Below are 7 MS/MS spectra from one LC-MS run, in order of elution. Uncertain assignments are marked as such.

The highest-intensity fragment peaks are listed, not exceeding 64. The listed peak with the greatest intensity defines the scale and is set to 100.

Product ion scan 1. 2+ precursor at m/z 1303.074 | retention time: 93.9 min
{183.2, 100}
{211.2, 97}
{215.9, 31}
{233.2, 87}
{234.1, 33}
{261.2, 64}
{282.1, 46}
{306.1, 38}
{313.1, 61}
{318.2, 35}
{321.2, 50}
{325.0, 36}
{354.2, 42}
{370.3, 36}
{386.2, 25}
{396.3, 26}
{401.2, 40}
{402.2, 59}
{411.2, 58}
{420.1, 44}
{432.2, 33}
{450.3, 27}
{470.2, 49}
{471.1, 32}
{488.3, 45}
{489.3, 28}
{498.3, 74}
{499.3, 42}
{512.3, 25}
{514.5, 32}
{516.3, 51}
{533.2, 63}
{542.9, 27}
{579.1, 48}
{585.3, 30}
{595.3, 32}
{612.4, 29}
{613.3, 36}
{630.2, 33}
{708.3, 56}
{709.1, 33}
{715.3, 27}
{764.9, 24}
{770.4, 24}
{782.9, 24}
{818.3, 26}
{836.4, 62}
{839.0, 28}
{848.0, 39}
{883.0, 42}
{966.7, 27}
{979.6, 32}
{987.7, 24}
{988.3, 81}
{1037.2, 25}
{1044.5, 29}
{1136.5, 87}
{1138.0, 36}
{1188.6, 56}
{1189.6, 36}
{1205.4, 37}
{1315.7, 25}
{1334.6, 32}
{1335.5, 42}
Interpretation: LFGTNPIAETEES[+79.9663]GNEKEEESSK, 95%; or LFGTNPIAET[+79.9663]EESGNEKEEESSK, 5%
The site of the modification is ambiguous.
Modified residues: phosphorylation on S13 | Calculated monoisotopic mass: 2604.1116 Da
Interpreted peaks (top candidate):
{183.2, 100} (none)
{211.2, 97} (none)
{215.9, 31} (none)
{233.2, 87} (a2)
{234.1, 33} (none)
{261.2, 64} (b2)
{282.1, 46} (none)
{306.1, 38} (none)
{313.1, 61} (none)
{318.2, 35} (b3)
{321.2, 50} (y3)
{325.0, 36} (none)
{354.2, 42} (none)
{370.3, 36} (none)
{386.2, 25} (none)
{396.3, 26} (none)
{401.2, 40} (b4-H2O)
{402.2, 59} (none)
{411.2, 58} (none)
{420.1, 44} (none)
{432.2, 33} (none)
{450.3, 27} (y4)
{470.2, 49} (none)
{471.1, 32} (none)
{488.3, 45} (none)
{489.3, 28} (none)
{498.3, 74} (none)
{499.3, 42} (none)
{512.3, 25} (none)
{514.5, 32} (none)
{516.3, 51} (b5-NH3)
{533.2, 63} (b5)
{542.9, 27} (none)
{579.1, 48} (y5)
{585.3, 30} (none)
{595.3, 32} (none)
{612.4, 29} (b6-H2O)
{613.3, 36} (b6-NH3)
{630.2, 33} (b6)
{708.3, 56} (y6)
{709.1, 33} (none)
{715.3, 27} (a7)
{764.9, 24} (none)
{770.4, 24} (none)
{782.9, 24} (y14-H3PO4(2+))
{818.3, 26} (y7-H2O)
{836.4, 62} (y7)
{839.0, 28} (none)
{848.0, 39} (none)
{883.0, 42} (y16-H3PO4(2+))
{966.7, 27} (none)
{979.6, 32} (none)
{987.7, 24} (none)
{988.3, 81} (none)
{1037.2, 25} (y18(2+))
{1044.5, 29} (b10)
{1136.5, 87} (y10)
{1138.0, 36} (none)
{1188.6, 56} (none)
{1189.6, 36} (none)
{1205.4, 37} (none)
{1315.7, 25} (none)
{1334.6, 32} (y12-H3PO4)
{1335.5, 42} (none)

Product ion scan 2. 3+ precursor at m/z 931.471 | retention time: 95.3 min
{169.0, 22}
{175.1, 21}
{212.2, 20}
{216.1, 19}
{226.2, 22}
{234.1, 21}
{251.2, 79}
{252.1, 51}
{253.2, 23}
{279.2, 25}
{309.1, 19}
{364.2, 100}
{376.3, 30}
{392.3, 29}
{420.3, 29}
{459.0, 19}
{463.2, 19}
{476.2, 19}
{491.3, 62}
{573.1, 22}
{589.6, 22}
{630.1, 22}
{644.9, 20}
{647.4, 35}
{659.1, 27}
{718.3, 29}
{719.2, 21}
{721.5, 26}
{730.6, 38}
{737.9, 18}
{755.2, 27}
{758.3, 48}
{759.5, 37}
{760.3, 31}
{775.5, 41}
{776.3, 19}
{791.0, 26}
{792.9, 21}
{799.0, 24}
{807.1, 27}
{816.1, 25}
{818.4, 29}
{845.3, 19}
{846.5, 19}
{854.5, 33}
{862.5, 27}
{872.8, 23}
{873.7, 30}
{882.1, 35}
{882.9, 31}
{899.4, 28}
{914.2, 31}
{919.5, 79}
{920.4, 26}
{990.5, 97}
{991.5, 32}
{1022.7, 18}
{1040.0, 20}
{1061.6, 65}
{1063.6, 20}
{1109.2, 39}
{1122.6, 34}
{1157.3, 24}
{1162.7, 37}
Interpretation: IHLPPPQAPAVSS[+79.9663]PGTTAAGSGAGTGSGIR, 75%; or IHLPPPQAPAVS[+79.9663]SPGTTAAGSGAGTGSGIR, 25%
The site of the modification is ambiguous.
Interpreted peaks (top candidate):
{169.0, 22} (none)
{175.1, 21} (y1)
{212.2, 20} (none)
{216.1, 19} (none)
{226.2, 22} (none)
{234.1, 21} (none)
{251.2, 79} (b2)
{252.1, 51} (none)
{253.2, 23} (none)
{279.2, 25} (none)
{309.1, 19} (none)
{364.2, 100} (b3)
{376.3, 30} (none)
{392.3, 29} (b7(2+))
{420.3, 29} (none)
{459.0, 19} (none)
{463.2, 19} (none)
{476.2, 19} (none)
{491.3, 62} (none)
{573.1, 22} (none)
{589.6, 22} (none)
{630.1, 22} (none)
{644.9, 20} (none)
{647.4, 35} (y7)
{659.1, 27} (none)
{718.3, 29} (none)
{719.2, 21} (none)
{721.5, 26} (none)
{730.6, 38} (none)
{737.9, 18} (none)
{755.2, 27} (none)
{758.3, 48} (none)
{759.5, 37} (none)
{760.3, 31} (none)
{775.5, 41} (y9)
{776.3, 19} (y9 M+1)
{791.0, 26} (none)
{792.9, 21} (y18(2+))
{799.0, 24} (none)
{807.1, 27} (b16-H2O(2+))
{816.1, 25} (b16(2+))
{818.4, 29} (none)
{845.3, 19} (none)
{846.5, 19} (none)
{854.5, 33} (b8)
{862.5, 27} (y10)
{872.8, 23} (none)
{873.7, 30} (none)
{882.1, 35} (none)
{882.9, 31} (none)
{899.4, 28} (none)
{914.2, 31} (none)
{919.5, 79} (y11)
{920.4, 26} (y11 M+1)
{990.5, 97} (y12)
{991.5, 32} (y12 M+1)
{1022.7, 18} (b10)
{1040.0, 20} (none)
{1061.6, 65} (y13)
{1063.6, 20} (none)
{1109.2, 39} (none)
{1122.6, 34} (none)
{1157.3, 24} (none)
{1162.7, 37} (y14)

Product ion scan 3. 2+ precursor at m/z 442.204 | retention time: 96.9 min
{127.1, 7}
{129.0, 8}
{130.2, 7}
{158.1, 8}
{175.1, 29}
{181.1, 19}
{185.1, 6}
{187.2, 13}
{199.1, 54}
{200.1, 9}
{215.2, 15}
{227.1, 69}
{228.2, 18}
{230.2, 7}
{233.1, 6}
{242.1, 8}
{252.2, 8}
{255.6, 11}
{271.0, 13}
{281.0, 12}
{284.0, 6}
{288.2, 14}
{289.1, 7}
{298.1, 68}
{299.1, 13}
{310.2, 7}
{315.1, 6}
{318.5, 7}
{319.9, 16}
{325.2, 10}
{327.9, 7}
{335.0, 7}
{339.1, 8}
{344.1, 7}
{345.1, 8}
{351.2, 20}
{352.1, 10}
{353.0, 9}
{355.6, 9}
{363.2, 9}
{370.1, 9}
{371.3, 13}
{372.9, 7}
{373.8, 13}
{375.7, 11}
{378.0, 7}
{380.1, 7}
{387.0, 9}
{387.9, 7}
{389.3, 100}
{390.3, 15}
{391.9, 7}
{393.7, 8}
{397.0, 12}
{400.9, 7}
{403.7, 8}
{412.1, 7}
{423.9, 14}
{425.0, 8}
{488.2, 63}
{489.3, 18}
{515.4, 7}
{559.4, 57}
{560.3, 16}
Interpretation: [+42.0106]-S[+79.9663]DAVTIR, 99%
Modified residues: acetylation on the N-terminus and phosphorylation on S1 | Calculated monoisotopic mass: 882.3848 Da
Interpreted peaks:
{127.1, 7} (none)
{129.0, 8} (none)
{130.2, 7} (none)
{158.1, 8} (y1-NH3)
{175.1, 29} (y1)
{181.1, 19} (none)
{185.1, 6} (none)
{187.2, 13} (none)
{199.1, 54} (none)
{200.1, 9} (none)
{215.2, 15} (none)
{227.1, 69} (b2-H3PO4)
{228.2, 18} (none)
{230.2, 7} (none)
{233.1, 6} (none)
{242.1, 8} (none)
{252.2, 8} (none)
{255.6, 11} (none)
{271.0, 13} (none)
{281.0, 12} (none)
{284.0, 6} (none)
{288.2, 14} (y2)
{289.1, 7} (none)
{298.1, 68} (b3-H3PO4)
{299.1, 13} (none)
{310.2, 7} (none)
{315.1, 6} (none)
{318.5, 7} (none)
{319.9, 16} (none)
{325.2, 10} (b2)
{327.9, 7} (none)
{335.0, 7} (none)
{339.1, 8} (none)
{344.1, 7} (none)
{345.1, 8} (none)
{351.2, 20} (none)
{352.1, 10} (none)
{353.0, 9} (none)
{355.6, 9} (none)
{363.2, 9} (none)
{370.1, 9} (none)
{371.3, 13} (none)
{372.9, 7} (none)
{373.8, 13} (none)
{375.7, 11} (none)
{378.0, 7} (b3-H2O)
{380.1, 7} (none)
{387.0, 9} (none)
{387.9, 7} (none)
{389.3, 100} (y3)
{390.3, 15} (y3 M+1)
{391.9, 7} (none)
{393.7, 8} (none)
{397.0, 12} (none)
{400.9, 7} (none)
{403.7, 8} (none)
{412.1, 7} (none)
{423.9, 14} (none)
{425.0, 8} (none)
{488.2, 63} (y4)
{489.3, 18} (y4 M+1)
{515.4, 7} (none)
{559.4, 57} (y5)
{560.3, 16} (y5 M+1)

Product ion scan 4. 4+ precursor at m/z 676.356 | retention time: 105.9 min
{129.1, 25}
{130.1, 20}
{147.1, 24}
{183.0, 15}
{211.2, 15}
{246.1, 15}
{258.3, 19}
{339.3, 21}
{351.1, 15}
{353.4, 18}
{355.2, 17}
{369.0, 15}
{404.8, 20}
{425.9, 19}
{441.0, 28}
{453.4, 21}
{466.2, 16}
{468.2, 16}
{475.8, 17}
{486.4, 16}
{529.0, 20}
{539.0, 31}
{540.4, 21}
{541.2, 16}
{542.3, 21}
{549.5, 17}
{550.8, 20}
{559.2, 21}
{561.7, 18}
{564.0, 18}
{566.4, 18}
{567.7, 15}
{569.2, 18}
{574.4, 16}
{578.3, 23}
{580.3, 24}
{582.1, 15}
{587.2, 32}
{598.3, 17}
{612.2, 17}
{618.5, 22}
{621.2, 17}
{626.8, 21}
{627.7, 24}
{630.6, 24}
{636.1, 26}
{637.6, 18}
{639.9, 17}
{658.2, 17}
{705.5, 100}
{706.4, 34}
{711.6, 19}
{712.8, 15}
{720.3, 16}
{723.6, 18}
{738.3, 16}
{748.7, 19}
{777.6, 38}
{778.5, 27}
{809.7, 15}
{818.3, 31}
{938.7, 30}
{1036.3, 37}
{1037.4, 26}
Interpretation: RISNAT[+79.9663]IAEIGSPLQQVEKPDEVK, 50%; or RIS[+79.9663]NATIAEIGSPLQQVEKPDEVK, 35%
The site of the modification is ambiguous.
Interpreted peaks (top candidate):
{129.1, 25} (a1 or y1-H2O)
{130.1, 20} (none)
{147.1, 24} (y1)
{183.0, 15} (none)
{211.2, 15} (none)
{246.1, 15} (y2)
{258.3, 19} (none)
{339.3, 21} (b3-H2O)
{351.1, 15} (none)
{353.4, 18} (none)
{355.2, 17} (none)
{369.0, 15} (none)
{404.8, 20} (none)
{425.9, 19} (none)
{441.0, 28} (none)
{453.4, 21} (none)
{466.2, 16} (none)
{468.2, 16} (none)
{475.8, 17} (none)
{486.4, 16} (none)
{529.0, 20} (none)
{539.0, 31} (none)
{540.4, 21} (none)
{541.2, 16} (none)
{542.3, 21} (b5)
{549.5, 17} (none)
{550.8, 20} (none)
{559.2, 21} (none)
{561.7, 18} (none)
{564.0, 18} (none)
{566.4, 18} (none)
{567.7, 15} (none)
{569.2, 18} (none)
{574.4, 16} (none)
{578.3, 23} (none)
{580.3, 24} (none)
{582.1, 15} (none)
{587.2, 32} (y5)
{598.3, 17} (b12-H3PO4(2+))
{612.2, 17} (none)
{618.5, 22} (none)
{621.2, 17} (none)
{626.8, 21} (none)
{627.7, 24} (none)
{630.6, 24} (none)
{636.1, 26} (none)
{637.6, 18} (none)
{639.9, 17} (none)
{658.2, 17} (none)
{705.5, 100} (y12(2+))
{706.4, 34} (none)
{711.6, 19} (none)
{712.8, 15} (none)
{720.3, 16} (none)
{723.6, 18} (none)
{738.3, 16} (none)
{748.7, 19} (none)
{777.6, 38} (y14(2+))
{778.5, 27} (none)
{809.7, 15} (none)
{818.3, 31} (b7-H2O)
{938.7, 30} (none)
{1036.3, 37} (b9)
{1037.4, 26} (b9 M+1)

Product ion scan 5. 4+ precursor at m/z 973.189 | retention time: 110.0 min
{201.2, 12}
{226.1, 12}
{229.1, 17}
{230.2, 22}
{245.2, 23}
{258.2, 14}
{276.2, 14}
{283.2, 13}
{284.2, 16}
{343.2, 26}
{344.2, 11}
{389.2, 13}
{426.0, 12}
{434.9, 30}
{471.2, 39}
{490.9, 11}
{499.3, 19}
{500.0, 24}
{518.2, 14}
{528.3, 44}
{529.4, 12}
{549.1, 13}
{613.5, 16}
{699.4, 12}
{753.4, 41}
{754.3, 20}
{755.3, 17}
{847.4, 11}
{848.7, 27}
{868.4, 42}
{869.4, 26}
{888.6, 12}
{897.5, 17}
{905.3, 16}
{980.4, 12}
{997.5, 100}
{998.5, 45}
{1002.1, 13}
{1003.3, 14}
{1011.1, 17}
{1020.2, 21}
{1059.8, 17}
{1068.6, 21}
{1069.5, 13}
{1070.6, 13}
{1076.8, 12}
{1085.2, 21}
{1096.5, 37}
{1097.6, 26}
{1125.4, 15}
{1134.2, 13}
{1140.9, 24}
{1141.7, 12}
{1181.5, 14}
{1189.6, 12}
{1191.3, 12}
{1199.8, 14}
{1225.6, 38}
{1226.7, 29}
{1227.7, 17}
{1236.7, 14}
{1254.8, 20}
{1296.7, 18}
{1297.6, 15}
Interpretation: RADQGPQDEVEATQMNDLTSAIS[+79.9663]PSS[+79.9663]RQAQELEK, 40%; or RADQGPQDEVEATQMNDLTSAIS[+79.9663]PS[+79.9663]SRQAQELEK, 30%; or RADQGPQDEVEATQMNDLTS[+79.9663]AIS[+79.9663]PSSRQAQELEK, 5%; or RADQGPQDEVEATQMNDLTS[+79.9663]AISPSS[+79.9663]RQAQELEK, 5%
The site of the modification is ambiguous.
Interpreted peaks (top candidate):
{201.2, 12} (none)
{226.1, 12} (none)
{229.1, 17} (none)
{230.2, 22} (none)
{245.2, 23} (none)
{258.2, 14} (y2-H2O)
{276.2, 14} (y2)
{283.2, 13} (none)
{284.2, 16} (none)
{343.2, 26} (b3)
{344.2, 11} (none)
{389.2, 13} (y3)
{426.0, 12} (none)
{434.9, 30} (b8(2+))
{471.2, 39} (b4)
{490.9, 11} (none)
{499.3, 19} (b9(2+))
{500.0, 24} (none)
{518.2, 14} (y4)
{528.3, 44} (b5)
{529.4, 12} (b5 M+1)
{549.1, 13} (b10(2+))
{613.5, 16} (b11(2+))
{699.4, 12} (y6-H2O or b13(2+))
{753.4, 41} (b7)
{754.3, 20} (b7 M+1)
{755.3, 17} (none)
{847.4, 11} (none)
{848.7, 27} (none)
{868.4, 42} (b8)
{869.4, 26} (b8 M+1)
{888.6, 12} (none)
{897.5, 17} (none)
{905.3, 16} (none)
{980.4, 12} (b9-NH3)
{997.5, 100} (b9)
{998.5, 45} (b9 M+1)
{1002.1, 13} (none)
{1003.3, 14} (y17(2+))
{1011.1, 17} (none)
{1020.2, 21} (none)
{1059.8, 17} (none)
{1068.6, 21} (a10 or y19-H3PO4(2+))
{1069.5, 13} (none)
{1070.6, 13} (none)
{1076.8, 12} (none)
{1085.2, 21} (b20-H2O(2+))
{1096.5, 37} (b10)
{1097.6, 26} (b10 M+1)
{1125.4, 15} (none)
{1134.2, 13} (y20-H3PO4(2+))
{1140.9, 24} (none)
{1141.7, 12} (none)
{1181.5, 14} (none)
{1189.6, 12} (none)
{1191.3, 12} (none)
{1199.8, 14} (none)
{1225.6, 38} (b11)
{1226.7, 29} (b11 M+1)
{1227.7, 17} (none)
{1236.7, 14} (none)
{1254.8, 20} (y11-H3PO4)
{1296.7, 18} (b12)
{1297.6, 15} (none)

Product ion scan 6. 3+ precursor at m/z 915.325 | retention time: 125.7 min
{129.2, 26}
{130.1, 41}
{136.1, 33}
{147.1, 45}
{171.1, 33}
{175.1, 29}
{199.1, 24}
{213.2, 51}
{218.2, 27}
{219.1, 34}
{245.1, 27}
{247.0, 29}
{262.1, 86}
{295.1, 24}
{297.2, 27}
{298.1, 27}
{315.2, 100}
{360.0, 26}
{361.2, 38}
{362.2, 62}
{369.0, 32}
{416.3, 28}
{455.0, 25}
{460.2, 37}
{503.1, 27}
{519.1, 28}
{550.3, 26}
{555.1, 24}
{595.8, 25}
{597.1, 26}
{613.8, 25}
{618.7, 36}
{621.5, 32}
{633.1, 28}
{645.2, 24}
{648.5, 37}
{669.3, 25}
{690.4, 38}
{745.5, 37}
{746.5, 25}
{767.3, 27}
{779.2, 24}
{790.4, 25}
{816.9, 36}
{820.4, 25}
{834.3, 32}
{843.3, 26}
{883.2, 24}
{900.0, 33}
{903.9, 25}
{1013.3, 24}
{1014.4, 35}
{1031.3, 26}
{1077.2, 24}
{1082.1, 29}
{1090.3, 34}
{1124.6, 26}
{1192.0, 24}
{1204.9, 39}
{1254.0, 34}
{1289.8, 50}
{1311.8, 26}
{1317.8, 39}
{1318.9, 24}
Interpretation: DMDADDS[+79.9663]S[+79.9663]DDEDGDLNELESTPAK, 85%
Modified residues: phosphorylation on S7 and phosphorylation on S8 | Calculated monoisotopic mass: 2742.9253 Da
Interpreted peaks:
{129.2, 26} (y1-H2O)
{130.1, 41} (none)
{136.1, 33} (none)
{147.1, 45} (y1)
{171.1, 33} (none)
{175.1, 29} (none)
{199.1, 24} (none)
{213.2, 51} (none)
{218.2, 27} (y2)
{219.1, 34} (a2)
{245.1, 27} (none)
{247.0, 29} (b2)
{262.1, 86} (none)
{295.1, 24} (none)
{297.2, 27} (y3-H2O)
{298.1, 27} (none)
{315.2, 100} (y3)
{360.0, 26} (none)
{361.2, 38} (none)
{362.2, 62} (b3)
{369.0, 32} (none)
{416.3, 28} (y4)
{455.0, 25} (none)
{460.2, 37} (none)
{503.1, 27} (y5)
{519.1, 28} (none)
{550.3, 26} (none)
{555.1, 24} (none)
{595.8, 25} (none)
{597.1, 26} (none)
{613.8, 25} (none)
{618.7, 36} (none)
{621.5, 32} (none)
{633.1, 28} (none)
{645.2, 24} (b6-H2O)
{648.5, 37} (none)
{669.3, 25} (none)
{690.4, 38} (none)
{745.5, 37} (y7)
{746.5, 25} (none)
{767.3, 27} (none)
{779.2, 24} (none)
{790.4, 25} (none)
{816.9, 36} (y15(2+))
{820.4, 25} (none)
{834.3, 32} (none)
{843.3, 26} (none)
{883.2, 24} (none)
{900.0, 33} (none)
{903.9, 25} (none)
{1013.3, 24} (none)
{1014.4, 35} (b9-H3PO4)
{1031.3, 26} (none)
{1077.2, 24} (none)
{1082.1, 29} (none)
{1090.3, 34} (none)
{1124.6, 26} (none)
{1192.0, 24} (y21(2+))
{1204.9, 39} (none)
{1254.0, 34} (none)
{1289.8, 50} (none)
{1311.8, 26} (none)
{1317.8, 39} (none)
{1318.9, 24} (none)

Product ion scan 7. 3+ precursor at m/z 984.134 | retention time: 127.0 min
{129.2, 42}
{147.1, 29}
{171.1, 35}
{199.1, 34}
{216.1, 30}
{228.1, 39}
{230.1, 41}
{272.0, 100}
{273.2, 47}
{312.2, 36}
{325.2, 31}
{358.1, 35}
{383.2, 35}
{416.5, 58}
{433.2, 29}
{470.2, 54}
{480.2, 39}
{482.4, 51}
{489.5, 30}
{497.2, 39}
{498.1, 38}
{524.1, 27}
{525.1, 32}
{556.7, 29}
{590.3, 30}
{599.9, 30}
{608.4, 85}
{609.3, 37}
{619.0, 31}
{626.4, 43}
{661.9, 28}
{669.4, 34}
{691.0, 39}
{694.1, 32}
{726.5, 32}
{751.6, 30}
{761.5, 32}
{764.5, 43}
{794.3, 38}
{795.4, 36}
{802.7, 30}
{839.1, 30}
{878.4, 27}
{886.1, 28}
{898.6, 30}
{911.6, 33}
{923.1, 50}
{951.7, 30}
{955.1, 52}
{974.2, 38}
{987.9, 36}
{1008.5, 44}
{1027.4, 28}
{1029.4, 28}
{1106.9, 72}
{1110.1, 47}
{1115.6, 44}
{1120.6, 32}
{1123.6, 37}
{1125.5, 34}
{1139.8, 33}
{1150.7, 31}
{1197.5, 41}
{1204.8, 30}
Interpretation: TPLNVTAVDNSSHLIS[+79.9663]PDVSVSS[+79.9663]PTPR, 35%; or TPLNVT[+79.9663]AVDNSSHLISPDVSVSS[+79.9663]PTPR, 10%; or TPLNVTAVDNSSHLIS[+79.9663]PDVS[+79.9663]VSSPTPR, 10%; or TPLNVTAVDNSSHLIS[+79.9663]PDVSVS[+79.9663]SPTPR, 5%
The site of the modification is ambiguous.
Interpreted peaks (top candidate):
{129.2, 42} (none)
{147.1, 29} (none)
{171.1, 35} (a2)
{199.1, 34} (b2)
{216.1, 30} (none)
{228.1, 39} (none)
{230.1, 41} (none)
{272.0, 100} (y2)
{273.2, 47} (none)
{312.2, 36} (b3)
{325.2, 31} (none)
{358.1, 35} (none)
{383.2, 35} (none)
{416.5, 58} (none)
{433.2, 29} (none)
{470.2, 54} (y4)
{480.2, 39} (none)
{482.4, 51} (none)
{489.5, 30} (none)
{497.2, 39} (none)
{498.1, 38} (none)
{524.1, 27} (none)
{525.1, 32} (b5)
{556.7, 29} (b11(2+))
{590.3, 30} (none)
{599.9, 30} (none)
{608.4, 85} (none)
{609.3, 37} (none)
{619.0, 31} (none)
{626.4, 43} (b6 or y6-H3PO4)
{661.9, 28} (none)
{669.4, 34} (none)
{691.0, 39} (none)
{694.1, 32} (none)
{726.5, 32} (none)
{751.6, 30} (y13(2+))
{761.5, 32} (none)
{764.5, 43} (none)
{794.3, 38} (none)
{795.4, 36} (none)
{802.7, 30} (none)
{839.1, 30} (none)
{878.4, 27} (none)
{886.1, 28} (none)
{898.6, 30} (none)
{911.6, 33} (b9 or y9-H3PO4)
{923.1, 50} (none)
{951.7, 30} (p-H3PO4(3+))
{955.1, 52} (none)
{974.2, 38} (none)
{987.9, 36} (none)
{1008.5, 44} (none)
{1027.4, 28} (none)
{1029.4, 28} (y19-H3PO4(2+))
{1106.9, 72} (none)
{1110.1, 47} (none)
{1115.6, 44} (none)
{1120.6, 32} (none)
{1123.6, 37} (none)
{1125.5, 34} (none)
{1139.8, 33} (none)
{1150.7, 31} (none)
{1197.5, 41} (none)
{1204.8, 30} (y22-H2O(2+) or y22-NH3(2+))

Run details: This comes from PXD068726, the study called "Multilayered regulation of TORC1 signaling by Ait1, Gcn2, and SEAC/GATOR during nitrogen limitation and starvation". The specimen is from Saccharomyces cerevisiae. Proteins reduced/alkylated (TCEP, iodoacetamide), digested with LysC then trypsin, C18 desalted, phosphopeptides enriched with Ti(IV)-IMAC (flow-through kept for total protein); label-free LC-MS/MS on Orbitrap Fusion Lumos. The peptides come from proteins digested with trypsin. Instrument: Orbitrap Fusion Lumos. Fragment tolerance: 0.5 m/z.